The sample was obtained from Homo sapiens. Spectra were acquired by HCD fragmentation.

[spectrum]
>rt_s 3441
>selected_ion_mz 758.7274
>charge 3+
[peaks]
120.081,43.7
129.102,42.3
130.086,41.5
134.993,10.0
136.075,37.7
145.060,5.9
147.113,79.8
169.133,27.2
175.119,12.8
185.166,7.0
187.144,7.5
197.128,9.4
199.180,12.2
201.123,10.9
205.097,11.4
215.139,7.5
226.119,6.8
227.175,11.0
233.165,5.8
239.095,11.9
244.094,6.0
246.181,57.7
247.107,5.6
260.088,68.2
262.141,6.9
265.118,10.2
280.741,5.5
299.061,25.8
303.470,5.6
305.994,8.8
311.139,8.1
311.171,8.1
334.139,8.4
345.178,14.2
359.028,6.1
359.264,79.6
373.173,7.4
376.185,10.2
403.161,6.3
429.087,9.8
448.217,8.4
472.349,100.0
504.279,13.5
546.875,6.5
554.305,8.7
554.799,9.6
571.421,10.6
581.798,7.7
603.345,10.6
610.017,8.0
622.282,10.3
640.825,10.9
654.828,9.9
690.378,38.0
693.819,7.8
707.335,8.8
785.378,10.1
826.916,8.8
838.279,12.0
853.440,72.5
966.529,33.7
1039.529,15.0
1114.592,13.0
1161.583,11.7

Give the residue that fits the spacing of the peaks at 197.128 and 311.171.
Here the gap is 114.043, a match for asparagine (N) with its residue mass of 114.043.

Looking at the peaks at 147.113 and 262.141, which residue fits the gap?
The difference is 115.028, which corresponds to aspartate (D), residue mass 115.027.

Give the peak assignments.
Imm-F = 120.081, y1-18 = 129.102, y1-17 = 130.086, Imm-Y = 136.075, y1 = 147.113, a2 = 169.133, b2 = 197.128, y2 = 262.141, b3 = 311.171, KDT internal = 345.178, EKD internal = 373.173, y3 = 376.185, y4 = 504.279, y5 = 603.345, b11^2 = 654.828, y6 = 690.378, y7 = 853.440, y8 = 966.529, y17^2 = 1039.529, b10 = 1161.583

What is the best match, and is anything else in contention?
PVNEKDTLTYFIYSVKNDK, secure

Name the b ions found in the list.
b2, b3, b10 and b11.

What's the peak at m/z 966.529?
The m/z 966.529 peak is y8, meaning the last 8 residues (IYSVKNDK), charge 1+.

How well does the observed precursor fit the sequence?
Expected m/z 758.7266; deviation +1.1 ppm.

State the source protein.
Histone deacetylase complex subunit SAP30 (SAP30, O75446), residues 190 to 208.